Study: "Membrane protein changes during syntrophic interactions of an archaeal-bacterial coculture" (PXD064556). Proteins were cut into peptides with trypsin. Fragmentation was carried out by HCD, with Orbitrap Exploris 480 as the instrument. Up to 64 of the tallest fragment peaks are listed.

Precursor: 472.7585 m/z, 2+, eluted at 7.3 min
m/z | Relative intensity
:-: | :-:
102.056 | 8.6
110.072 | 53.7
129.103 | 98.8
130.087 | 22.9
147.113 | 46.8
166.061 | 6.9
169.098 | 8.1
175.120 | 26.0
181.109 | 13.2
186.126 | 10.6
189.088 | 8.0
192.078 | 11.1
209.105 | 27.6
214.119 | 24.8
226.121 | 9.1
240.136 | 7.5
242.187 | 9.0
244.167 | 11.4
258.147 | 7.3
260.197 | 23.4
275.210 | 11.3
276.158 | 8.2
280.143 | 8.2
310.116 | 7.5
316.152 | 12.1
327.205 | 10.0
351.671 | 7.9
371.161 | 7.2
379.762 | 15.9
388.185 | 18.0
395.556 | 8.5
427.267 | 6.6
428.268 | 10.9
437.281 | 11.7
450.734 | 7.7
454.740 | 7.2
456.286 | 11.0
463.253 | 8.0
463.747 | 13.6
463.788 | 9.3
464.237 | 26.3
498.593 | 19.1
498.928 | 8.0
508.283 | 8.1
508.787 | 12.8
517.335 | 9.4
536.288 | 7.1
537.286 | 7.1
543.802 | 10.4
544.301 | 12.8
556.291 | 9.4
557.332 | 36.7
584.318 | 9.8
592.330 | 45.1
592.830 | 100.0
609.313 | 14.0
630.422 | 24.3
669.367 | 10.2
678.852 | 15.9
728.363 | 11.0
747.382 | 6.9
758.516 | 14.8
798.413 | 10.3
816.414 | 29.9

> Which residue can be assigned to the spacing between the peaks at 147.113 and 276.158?
Gap of 129.045 observed, consistent with residue mass 129.043 for glutamate (E).

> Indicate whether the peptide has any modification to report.
No reportable modification.

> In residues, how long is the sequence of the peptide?
A total of 9 residues.

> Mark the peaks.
[(147.113, "y1 +K"), (276.158, "y2 +E"), (557.332, "y5 +PAL"), (816.414, "y8 +GSD"), (186.126, "b2 +KG"), (388.185, "b4 +SD"), (669.367, "b7 +PAL"), (798.413, "b8 +E"), (129.103, "y1-H2O"), (130.087, "y1-NH3"), (258.147, "y2-H2O"), (169.098, "b2-NH3"), (371.161, "b4-NH3"), (463.747, "prec-H2O++"), (464.237, "prec-NH3++"), (102.056, "E immonium")]

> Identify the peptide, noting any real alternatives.
KGSDPALEK - 0.99

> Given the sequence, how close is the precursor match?
Calculated m/z: 472.7560; error: +5.3 ppm.

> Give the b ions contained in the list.
b2, b4, b7 and b8.

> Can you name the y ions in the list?
y1, y2, y5 and y8.